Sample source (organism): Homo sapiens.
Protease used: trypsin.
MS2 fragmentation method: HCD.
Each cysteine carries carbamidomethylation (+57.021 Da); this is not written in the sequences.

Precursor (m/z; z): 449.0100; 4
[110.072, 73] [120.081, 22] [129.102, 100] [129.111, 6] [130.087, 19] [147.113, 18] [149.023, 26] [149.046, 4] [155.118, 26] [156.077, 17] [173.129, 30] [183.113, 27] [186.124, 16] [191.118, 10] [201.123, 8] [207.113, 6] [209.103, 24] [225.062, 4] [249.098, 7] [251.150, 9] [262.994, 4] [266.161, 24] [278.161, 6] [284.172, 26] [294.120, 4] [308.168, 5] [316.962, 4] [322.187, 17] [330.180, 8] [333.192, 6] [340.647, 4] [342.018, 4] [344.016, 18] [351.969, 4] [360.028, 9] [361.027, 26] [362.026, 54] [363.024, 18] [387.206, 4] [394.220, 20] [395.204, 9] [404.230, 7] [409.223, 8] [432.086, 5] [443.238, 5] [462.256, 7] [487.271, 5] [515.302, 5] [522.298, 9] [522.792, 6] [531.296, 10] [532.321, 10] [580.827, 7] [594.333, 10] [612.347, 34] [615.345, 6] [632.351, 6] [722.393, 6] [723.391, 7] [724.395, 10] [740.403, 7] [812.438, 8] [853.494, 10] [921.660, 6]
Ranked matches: {"KAFGKTVAHLQTVQHK": "secure"}
Modified residues: none
Calculated monoisotopic mass: 1792.0108 Da
Error: +0.1 ppm
Share of listed intensity explained: 55%
Protein match: Long-chain specific acyl-CoA dehydrogenase, mitochondrial (ACADL, P28330)
Species: Homo sapiens
Measured neutral mass: 1792.011 Da
Residues the ladder does not order: K1-G4, A8-H9, T12-Q14
Peak identities: {"Imm-H": 110.072, "Imm-F": 120.081, "y1-H2O": 129.102, "y1-NH3": 130.087, "y1": 147.113, "b2-NH3": 183.113, "y2-H2O": 266.161, "y2": 284.172, "int. AHL": 322.187, "b3-NH3": 330.180, "int. FGK": 333.192, "b4-NH3": 387.206, "y3-H2O": 394.220, "y3-NH3": 395.204, "b4": 404.230, "int. TVAH": 409.223, "b9-NH3++": 462.256, "y8-NH3++": 487.271, "b5-NH3": 515.302, "y9-H2O++": 522.298, "y9++": 531.296, "b5": 532.321, "y10++": 580.827, "y5-H2O": 594.333, "y5": 612.347, "y6-H2O": 722.393, "y6": 740.403, "y7": 853.494}